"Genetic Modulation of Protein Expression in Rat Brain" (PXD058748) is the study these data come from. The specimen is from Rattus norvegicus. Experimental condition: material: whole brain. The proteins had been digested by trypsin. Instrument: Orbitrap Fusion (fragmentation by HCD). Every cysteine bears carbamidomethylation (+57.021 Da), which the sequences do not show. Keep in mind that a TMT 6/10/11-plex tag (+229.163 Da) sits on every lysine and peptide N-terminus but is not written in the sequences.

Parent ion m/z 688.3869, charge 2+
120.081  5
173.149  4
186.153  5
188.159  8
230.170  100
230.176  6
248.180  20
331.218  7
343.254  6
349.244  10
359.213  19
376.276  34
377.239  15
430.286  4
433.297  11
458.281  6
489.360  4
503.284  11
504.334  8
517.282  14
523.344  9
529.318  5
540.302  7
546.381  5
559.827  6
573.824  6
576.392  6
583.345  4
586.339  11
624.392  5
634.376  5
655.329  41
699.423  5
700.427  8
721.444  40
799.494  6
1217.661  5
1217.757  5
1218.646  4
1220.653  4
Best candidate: FYDPTFK [secure, 99%]
PTMs: only the fixed ones | Molecular formula: C62[13C]8H100N10[15N]2O16 | Calculated mass: 1374.7589 Da | Precursor mass error: +0.2 ppm | Matched intensity: 55% | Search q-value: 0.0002 | Measured neutral mass: 1374.759 Da
Interpreted peaks:
ion	m/z
y1	376.276
y2	523.344
y3	624.392
y4	721.444
b1	377.239
b2	540.302
b3	655.329
a1	349.244
Imm-F	120.081
whole tag	230.170
Likely also present: EVAGLVSLK (2+, m/z 687.44): b2 458.281, y2 489.360, b3 529.318, y3 576.392, b4 586.339, b5 699.423